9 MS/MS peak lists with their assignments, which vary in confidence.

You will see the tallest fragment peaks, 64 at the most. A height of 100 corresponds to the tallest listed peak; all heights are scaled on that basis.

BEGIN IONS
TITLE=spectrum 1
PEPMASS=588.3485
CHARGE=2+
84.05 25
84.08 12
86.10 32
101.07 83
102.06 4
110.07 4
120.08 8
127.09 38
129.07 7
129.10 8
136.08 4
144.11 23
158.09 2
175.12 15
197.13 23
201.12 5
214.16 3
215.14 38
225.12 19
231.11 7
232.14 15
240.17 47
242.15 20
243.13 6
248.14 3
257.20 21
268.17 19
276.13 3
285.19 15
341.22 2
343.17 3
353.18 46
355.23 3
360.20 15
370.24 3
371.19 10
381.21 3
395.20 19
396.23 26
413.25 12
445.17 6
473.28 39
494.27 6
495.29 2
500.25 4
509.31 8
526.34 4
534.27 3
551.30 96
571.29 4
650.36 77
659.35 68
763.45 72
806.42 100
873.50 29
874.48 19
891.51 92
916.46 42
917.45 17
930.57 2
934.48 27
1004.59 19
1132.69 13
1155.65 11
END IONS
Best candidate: K[Carbamyl]LQLVGVGYR
Conf.: 90%
Modifications: carbamylation on K1
Chemical formula: C53H90N16O14
Calculated monoisotopic mass: 1174.6822 Da
Backbone bonds with an ion: 8 of 9
Measured neutral mass: 1174.682 Da
Assignments:
551.30: y5
891.51: y8
101.07: immonium Q
650.36: y6
763.45: y7
86.10: immonium L/I
396.23: b3-NH3
84.05: immonium Q-NH3
144.11: a1
257.20: a2
242.15: int(LQ)
874.48: y8-NH3
268.17: b2-NH3
1004.59: y9
395.20: y3
285.19: b2
175.12: y1
413.25: b3
509.31: b4-NH3
494.27: y4
136.08: immonium Y
526.34: b4
214.16: int(LQ-CO)
355.23: int(LQL)
534.27: y5-NH3
341.22: int(QLV)
158.09: y1-NH3

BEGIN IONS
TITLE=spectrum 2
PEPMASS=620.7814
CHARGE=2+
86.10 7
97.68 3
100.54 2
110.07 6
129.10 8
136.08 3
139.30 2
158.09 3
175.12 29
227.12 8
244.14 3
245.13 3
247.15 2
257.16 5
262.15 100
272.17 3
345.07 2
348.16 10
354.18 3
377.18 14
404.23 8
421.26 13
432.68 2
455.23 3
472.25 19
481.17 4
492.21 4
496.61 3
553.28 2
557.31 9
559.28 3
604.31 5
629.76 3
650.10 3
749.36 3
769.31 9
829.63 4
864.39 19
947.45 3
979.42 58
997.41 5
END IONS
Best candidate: SRLDYNN[Deamidated]DSR
Conf.: 99%
Modifications: deamidation on N7
Chemical formula: C49H77N17O21
Calculated monoisotopic mass: 1239.5480 Da
Backbone bonds with an ion: 6 of 9
Measured neutral mass: 1239.548 Da
Assignments:
262.15: y2
979.42: b8
175.12: y1
864.39: b7
472.25: b4
377.18: y3
769.31: y6
227.12: b2-NH3
86.10: immonium L/I
492.21: y4
245.13: y2-NH3
244.14: b2
158.09: y1-NH3
136.08: immonium Y
455.23: b4-NH3
749.36: b6

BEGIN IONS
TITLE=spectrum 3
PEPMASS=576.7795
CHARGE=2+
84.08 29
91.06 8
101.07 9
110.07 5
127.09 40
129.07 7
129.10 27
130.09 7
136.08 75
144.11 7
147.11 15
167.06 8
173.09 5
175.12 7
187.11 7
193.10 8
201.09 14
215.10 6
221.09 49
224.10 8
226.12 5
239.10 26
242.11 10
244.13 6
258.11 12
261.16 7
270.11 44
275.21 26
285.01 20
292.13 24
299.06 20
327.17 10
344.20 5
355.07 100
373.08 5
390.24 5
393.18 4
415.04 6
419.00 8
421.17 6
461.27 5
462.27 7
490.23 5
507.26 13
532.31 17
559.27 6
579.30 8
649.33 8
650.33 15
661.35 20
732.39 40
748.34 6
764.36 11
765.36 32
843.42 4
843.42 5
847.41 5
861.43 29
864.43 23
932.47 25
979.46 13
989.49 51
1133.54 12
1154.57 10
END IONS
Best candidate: YGAEAEAADKK
Conf.: 99%
Modifications: none
Chemical formula: C49H77N13O19
Calculated monoisotopic mass: 1151.5459 Da
Backbone bonds with an ion: 10 of 10
Measured neutral mass: 1151.544 Da
Assignments:
136.08: immonium Y
989.49: y10
221.09: b2
732.39: y7
861.43: y8
84.08: immonium K-NH3
129.10: y1-H2O
275.21: y2
932.47: y9
292.13: b3
661.35: y6
532.31: y5
147.11: y1
258.11: int(GAE)
193.10: a2
130.09: y1-NH3
421.17: b4
461.27: y4
390.24: y3
843.42: y8-H2O
393.18: a4

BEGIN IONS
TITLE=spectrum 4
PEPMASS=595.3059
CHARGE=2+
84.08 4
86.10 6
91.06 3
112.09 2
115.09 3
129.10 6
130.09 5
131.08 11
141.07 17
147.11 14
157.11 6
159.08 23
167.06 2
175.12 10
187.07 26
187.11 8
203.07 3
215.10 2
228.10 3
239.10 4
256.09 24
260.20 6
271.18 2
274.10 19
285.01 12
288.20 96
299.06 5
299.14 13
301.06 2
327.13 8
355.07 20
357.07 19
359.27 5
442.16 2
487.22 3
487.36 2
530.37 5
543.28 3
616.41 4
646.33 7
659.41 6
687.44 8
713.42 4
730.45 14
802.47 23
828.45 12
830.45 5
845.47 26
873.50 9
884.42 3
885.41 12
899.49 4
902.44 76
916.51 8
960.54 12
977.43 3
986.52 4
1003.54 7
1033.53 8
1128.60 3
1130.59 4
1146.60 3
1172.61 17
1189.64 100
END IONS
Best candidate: ADSADAEK[Carbamyl]VIK
Conf.: 90%
Modifications: carbamylation on K8
Chemical formula: C49H84N14O20
Calculated monoisotopic mass: 1188.5986 Da
Backbone bonds with an ion: 9 of 10
Measured neutral mass: 1188.597 Da
Assignments:
187.07: b2
845.47: y7
256.09: b3-H2O
159.08: a2
274.10: b3
730.45: y6
147.11: y1
828.45: y7-NH3
916.51: y8
327.13: b4-H2O
1003.54: y9
260.20: y2
129.10: y1-H2O
659.41: y5
86.10: immonium L/I
359.27: y3
130.09: y1-NH3
530.37: y4
899.49: y8-NH3
986.52: y9-NH3
84.08: immonium K-NH3
713.42: y6-NH3
487.22: int(DAEK[Carbamyl])
442.16: b5-H2O

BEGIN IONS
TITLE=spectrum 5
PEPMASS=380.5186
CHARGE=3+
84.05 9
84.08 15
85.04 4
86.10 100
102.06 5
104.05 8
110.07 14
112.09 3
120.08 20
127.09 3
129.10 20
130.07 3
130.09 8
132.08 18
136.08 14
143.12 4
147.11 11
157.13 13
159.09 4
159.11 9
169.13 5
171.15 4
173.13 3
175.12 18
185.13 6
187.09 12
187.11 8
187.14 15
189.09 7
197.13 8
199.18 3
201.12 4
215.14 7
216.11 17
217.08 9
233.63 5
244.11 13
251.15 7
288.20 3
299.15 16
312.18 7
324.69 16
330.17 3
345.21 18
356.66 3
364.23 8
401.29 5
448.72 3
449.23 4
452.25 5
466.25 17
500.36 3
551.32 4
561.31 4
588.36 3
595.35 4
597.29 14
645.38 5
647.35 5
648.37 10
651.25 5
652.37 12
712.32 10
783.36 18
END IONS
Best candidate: GWLADMPH[Carbamidomethyl]R
Conf.: 60%
Measured neutral mass: 1138.534 Da
Assignments:
86.10: immonium L/I
783.36: y6
175.12: y1
216.11: a2
466.25: y3
299.15: y4 2+
597.29: y4
110.07: immonium H
157.13: int(LA-CO)
244.11: b2
712.32: y5
104.05: immonium M
185.13: int(LA)
233.63: y3 2+
159.09: immonium W
449.23: y3-NH3
448.72: y7 2+
112.09: immonium R-NH3
356.66: y5 2+

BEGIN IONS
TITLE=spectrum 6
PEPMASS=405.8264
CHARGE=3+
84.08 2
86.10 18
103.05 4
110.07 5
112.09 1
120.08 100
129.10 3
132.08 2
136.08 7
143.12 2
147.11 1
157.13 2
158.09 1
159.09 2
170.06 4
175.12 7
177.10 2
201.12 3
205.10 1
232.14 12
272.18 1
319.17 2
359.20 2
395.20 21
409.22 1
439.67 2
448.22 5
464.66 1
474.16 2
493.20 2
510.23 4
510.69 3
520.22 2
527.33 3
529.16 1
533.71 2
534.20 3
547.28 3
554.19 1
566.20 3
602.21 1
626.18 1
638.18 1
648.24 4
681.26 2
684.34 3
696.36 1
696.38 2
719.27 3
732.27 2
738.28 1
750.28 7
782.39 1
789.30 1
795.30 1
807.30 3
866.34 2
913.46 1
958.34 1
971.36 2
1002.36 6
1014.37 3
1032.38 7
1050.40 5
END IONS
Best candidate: FGDAGSFDYGR plus an aluminium ion in place of three protons (+23.958 Da), site not determined
Conf.: 90%
Measured neutral mass: 1214.457 Da
Assignments:
120.08: immonium F
395.20: y3
232.14: y2
750.28: y6-H2O
136.08: immonium Y
175.12: y1
1050.40: y10-H2O
807.30: y7-H2O
439.67: y8-H2O 2+
681.26: y5
177.10: a2
158.09: y1-NH3
205.10: b2
112.09: immonium R-NH3

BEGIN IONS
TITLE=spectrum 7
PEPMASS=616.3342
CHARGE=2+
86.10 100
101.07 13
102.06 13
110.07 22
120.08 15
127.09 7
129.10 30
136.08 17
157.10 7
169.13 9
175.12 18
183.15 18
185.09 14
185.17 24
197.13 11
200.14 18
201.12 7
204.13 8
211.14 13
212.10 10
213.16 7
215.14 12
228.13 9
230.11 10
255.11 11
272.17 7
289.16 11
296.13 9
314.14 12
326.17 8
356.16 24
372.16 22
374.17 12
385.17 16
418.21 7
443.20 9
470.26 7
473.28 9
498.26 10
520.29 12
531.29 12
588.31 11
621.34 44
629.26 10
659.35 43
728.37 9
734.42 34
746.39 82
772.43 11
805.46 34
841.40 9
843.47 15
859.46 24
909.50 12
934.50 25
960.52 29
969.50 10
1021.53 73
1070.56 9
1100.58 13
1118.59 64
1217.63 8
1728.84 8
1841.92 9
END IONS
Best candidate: LPSEALTFTPR
Conf.: 90%
Modifications: none
Chemical formula: C56H90N14O17
Calculated monoisotopic mass: 1230.6608 Da
Backbone bonds with an ion: 10 of 10
Measured neutral mass: 1230.654 Da
Assignments:
86.10: immonium L/I
1021.53: y9
1118.59: y10
621.34: y5
734.42: y6
805.46: y7
934.50: y8
859.46: b8
175.12: y1
183.15: a2
385.17: int(PSEA)
120.08: immonium F
185.09: int(PS)
1100.58: y10-H2O
211.14: b2
102.06: immonium E
520.29: y4
215.14: int(LT)
314.14: int(PSE)
197.13: int(LT-H2O)
498.26: b5
296.13: int(PSE-H2O)
272.17: y2
470.26: a5
157.10: int(PS-CO)

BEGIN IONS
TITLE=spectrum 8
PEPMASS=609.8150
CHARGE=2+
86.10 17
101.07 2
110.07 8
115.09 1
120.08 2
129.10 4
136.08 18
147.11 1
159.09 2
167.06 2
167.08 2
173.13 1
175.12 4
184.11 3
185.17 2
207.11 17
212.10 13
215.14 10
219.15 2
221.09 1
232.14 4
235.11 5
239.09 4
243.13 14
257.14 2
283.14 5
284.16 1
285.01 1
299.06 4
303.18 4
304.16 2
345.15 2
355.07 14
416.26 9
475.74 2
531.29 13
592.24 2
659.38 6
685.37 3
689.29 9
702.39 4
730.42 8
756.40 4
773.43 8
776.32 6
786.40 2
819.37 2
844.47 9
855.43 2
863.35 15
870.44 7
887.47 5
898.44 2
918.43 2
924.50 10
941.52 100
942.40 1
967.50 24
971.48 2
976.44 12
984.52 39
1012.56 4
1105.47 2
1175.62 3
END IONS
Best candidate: YAPNAK[Carbamyl]DLAGR
Conf.: 90%
Modifications: carbamylation on K6
Chemical formula: C52H83N17O17
Calculated monoisotopic mass: 1217.6153 Da
Backbone bonds with an ion: 9 of 10
Measured neutral mass: 1217.615 Da
Assignments:
984.52: y9
967.50: y9-NH3
136.08: immonium Y
86.10: immonium L/I
207.11: a2
531.29: y5
416.26: y4
773.43: y7
870.44: y8-NH3
235.11: b2
283.14: int(APN)
887.47: y8
303.18: y3
756.40: y7-NH3
175.12: y1
232.14: y2
702.39: y6
685.37: y6-NH3
898.44: b8-H2O
257.14: y5-H2O 2+

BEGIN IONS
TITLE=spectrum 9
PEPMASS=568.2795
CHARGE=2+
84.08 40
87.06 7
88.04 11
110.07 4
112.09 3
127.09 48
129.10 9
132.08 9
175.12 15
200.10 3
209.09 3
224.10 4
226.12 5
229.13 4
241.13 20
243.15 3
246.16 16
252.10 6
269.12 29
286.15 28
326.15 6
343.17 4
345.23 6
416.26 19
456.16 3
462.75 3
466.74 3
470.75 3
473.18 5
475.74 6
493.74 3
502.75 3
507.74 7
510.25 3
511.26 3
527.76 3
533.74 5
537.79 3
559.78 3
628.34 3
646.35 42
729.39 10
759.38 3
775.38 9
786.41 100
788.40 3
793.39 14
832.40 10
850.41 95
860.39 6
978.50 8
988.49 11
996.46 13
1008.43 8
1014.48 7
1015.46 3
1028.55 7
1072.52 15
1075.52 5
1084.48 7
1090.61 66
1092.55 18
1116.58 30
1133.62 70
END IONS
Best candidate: NK[Carbamyl]GM[Oxidation]TEAVAR
Conf.: 90%
Modifications: carbamylation on K2 and oxidation on M4
Chemical formula: C44H78N16O17S
Calculated monoisotopic mass: 1134.5452 Da
Backbone bonds with an ion: 8 of 9
Measured neutral mass: 1134.544 Da
Assignments:
786.41: y8-CH4SO
850.41: y8
646.35: y6
269.12: b2-NH3
286.15: b2
416.26: y4
246.16: y2
175.12: y1
793.39: y7
832.40: y8-H2O
729.39: y7-CH4SO
775.38: y7-H2O
87.06: a1
345.23: y3
326.15: b3-NH3
473.18: b4-NH3
229.13: y2-NH3
343.17: b3
628.34: y6-H2O
511.26: y9 2+
502.75: y9-NH3 2+
112.09: immonium R-NH3

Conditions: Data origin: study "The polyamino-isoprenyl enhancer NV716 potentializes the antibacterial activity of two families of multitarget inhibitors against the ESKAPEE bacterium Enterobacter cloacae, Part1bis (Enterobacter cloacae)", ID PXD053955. Taxonomy: Enterobacter cloacae. The enzyme used for digestion was trypsin. Run on Q Exactive Plus. Fragments with a clear isotope pattern were recalculated as singly charged ions.